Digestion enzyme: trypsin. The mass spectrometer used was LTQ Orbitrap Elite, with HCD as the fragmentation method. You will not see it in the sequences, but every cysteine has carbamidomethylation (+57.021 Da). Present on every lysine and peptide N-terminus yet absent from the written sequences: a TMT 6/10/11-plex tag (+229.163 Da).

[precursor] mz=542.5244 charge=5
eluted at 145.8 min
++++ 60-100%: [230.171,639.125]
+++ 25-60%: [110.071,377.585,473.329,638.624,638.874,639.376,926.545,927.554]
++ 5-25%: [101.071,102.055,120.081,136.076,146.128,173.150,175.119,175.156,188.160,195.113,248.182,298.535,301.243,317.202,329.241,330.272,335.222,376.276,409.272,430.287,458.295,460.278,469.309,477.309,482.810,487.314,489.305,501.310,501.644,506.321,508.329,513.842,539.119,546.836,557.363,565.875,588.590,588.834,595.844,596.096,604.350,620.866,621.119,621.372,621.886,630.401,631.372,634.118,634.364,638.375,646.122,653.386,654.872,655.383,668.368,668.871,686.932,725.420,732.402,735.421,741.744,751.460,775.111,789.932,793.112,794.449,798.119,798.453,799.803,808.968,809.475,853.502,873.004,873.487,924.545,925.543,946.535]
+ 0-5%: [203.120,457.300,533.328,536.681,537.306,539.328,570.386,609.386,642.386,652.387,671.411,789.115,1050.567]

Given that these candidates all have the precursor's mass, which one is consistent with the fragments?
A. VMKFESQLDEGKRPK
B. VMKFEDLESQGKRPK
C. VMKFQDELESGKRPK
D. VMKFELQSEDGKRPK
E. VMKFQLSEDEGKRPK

C; VMKFQDELESGKRPK. Matched ions (b and y): 11 for A, 10 for B, 21 for C, 10 for D and 11 for E.

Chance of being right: 0.99
Explained peaks:
intact tag	230.171
y6^3	377.585
y2	473.329
b6^2	604.350
Imm-F	120.081
b7^2	668.871
b3^2	409.272
y1	376.276
y10^2+i	809.475
y7-NH3^2	621.886
y8^3	458.295
y6-NH3^2	557.363
b6-NH3^2	595.844
y10^2	808.968
Imm-E	102.055
b4^2	482.810
y9^3+i	501.644
b1	329.241
a1	301.243
b8^2	725.420
y7^2	630.401
b5^2	546.836
y9^2	751.460
Imm-Q	101.071
b2	460.278
y12^2	946.535
y5-NH3^2	513.842
y6^2	565.875
b9^2	789.932
y9^3	501.310
y8^2	686.932
parent-NH3^5	539.119
y11^2	873.004